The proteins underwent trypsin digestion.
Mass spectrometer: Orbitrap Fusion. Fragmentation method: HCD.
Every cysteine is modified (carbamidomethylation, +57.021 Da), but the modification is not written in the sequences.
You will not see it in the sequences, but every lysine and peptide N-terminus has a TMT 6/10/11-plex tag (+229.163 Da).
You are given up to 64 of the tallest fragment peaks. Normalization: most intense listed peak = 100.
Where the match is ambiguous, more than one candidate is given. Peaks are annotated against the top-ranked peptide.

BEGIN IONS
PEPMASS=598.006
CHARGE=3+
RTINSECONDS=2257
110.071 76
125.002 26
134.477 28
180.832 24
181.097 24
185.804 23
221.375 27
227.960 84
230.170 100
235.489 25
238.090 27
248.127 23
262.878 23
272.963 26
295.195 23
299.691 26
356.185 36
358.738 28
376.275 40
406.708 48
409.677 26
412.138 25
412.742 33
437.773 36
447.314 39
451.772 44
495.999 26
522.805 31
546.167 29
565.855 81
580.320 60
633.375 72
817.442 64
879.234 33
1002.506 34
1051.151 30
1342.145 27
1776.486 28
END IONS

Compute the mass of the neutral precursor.
A neutral mass of 1790.996 Da follows from (m/z − 1.00728) × 3.

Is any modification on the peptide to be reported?
No modification to report.

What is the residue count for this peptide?
It has 11 residues.

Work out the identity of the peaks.
y1: 376.28
y2: 447.31
y4: 633.38
b2++: 358.74
b4++: 451.77
b6++: 522.81
b7++: 580.32
tag ion: 230.17

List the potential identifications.
- KEGEAADGEAK: high, 99%

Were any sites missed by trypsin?
The sequence shows 1: after K1.

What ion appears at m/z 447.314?
Peak at m/z 447.314, assigned y2: the last 2 residues (AK), charge 1+.